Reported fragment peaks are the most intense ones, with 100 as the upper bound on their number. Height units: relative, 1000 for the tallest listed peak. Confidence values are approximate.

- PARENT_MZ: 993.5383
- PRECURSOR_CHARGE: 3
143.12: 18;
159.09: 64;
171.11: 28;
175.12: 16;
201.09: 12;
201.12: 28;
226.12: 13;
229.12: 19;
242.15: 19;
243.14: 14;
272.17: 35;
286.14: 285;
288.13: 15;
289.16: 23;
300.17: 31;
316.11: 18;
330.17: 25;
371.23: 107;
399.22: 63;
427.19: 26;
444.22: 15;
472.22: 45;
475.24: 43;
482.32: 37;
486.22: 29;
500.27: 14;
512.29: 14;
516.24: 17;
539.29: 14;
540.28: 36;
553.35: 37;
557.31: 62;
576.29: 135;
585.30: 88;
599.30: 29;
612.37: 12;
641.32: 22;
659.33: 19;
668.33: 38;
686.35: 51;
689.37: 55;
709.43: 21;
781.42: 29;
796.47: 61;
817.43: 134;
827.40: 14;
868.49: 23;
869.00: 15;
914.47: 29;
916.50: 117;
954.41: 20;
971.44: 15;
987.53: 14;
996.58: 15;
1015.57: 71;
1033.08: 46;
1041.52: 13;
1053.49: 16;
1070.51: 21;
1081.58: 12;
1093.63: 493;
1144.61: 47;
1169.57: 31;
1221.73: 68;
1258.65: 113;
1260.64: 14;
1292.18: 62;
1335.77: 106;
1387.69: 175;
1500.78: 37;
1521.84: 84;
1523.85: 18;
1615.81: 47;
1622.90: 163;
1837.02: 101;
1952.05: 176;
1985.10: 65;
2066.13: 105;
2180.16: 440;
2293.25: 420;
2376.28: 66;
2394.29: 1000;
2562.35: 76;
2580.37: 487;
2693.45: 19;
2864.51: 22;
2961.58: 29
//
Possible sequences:
* LGDLWTLDIDTLTWNKPSLSGVAPLPR (very high)
PTMs: none; Chemical formula: C137H216N34O40; Calculated monoisotopic mass: 2977.5913 Da; Precursor error: +0.6 ppm; Explained intensity: 74%; Cleavages seen: 21 of 26; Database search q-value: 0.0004; Source protein: Host cell factor 1 (HCFC1, P51610); Taxon: Homo sapiens; Measured neutral mass: 2977.593 Da; Order not fixed by the main ion series: L1-G2, S18-L19, G21-V22, A23-L25
Ions assigned: {"a2": 143.12, "immonium W": 159.09, "b2": 171.11, "y1": 175.12, "int. SL": 201.12, "int. DL": 229.12, "int. NK": 243.14, "y2": 272.17, "b3": 286.14, "int. WT": 288.13, "int. LW": 300.17, "int. TLD": 330.17, "a4": 371.23, "b4": 399.22, "int. GDLW": 472.22, "int. DLWT": 516.24, "y5": 553.35, "a5": 557.31, "b5": 585.30, "b6-H2O": 668.33, "b6": 686.35, "y7": 709.43, "b7-H2O": 781.42, "y8": 796.47, "y16++": 868.49, "b8": 914.47, "p-H2O+++": 987.53, "y10": 996.58, "y19++": 1033.08, "y20-H2O++": 1081.58, "y11": 1093.63, "y12": 1221.73, "y13": 1335.77, "y14": 1521.84, "y15": 1622.90, "y17": 1837.02, "y18": 1952.05, "y20": 2180.16, "y21": 2293.25, "y22-H2O": 2376.28, "y22": 2394.29, "y23-H2O": 2562.35, "y23": 2580.37, "y24": 2693.45}

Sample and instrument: In terms of species, the sample is from Homo sapiens. Digestion enzyme: trypsin. Which instrument? Q Exactive. Processing: isotope clusters collapsed and converted to charge 1; other peaks left as measured.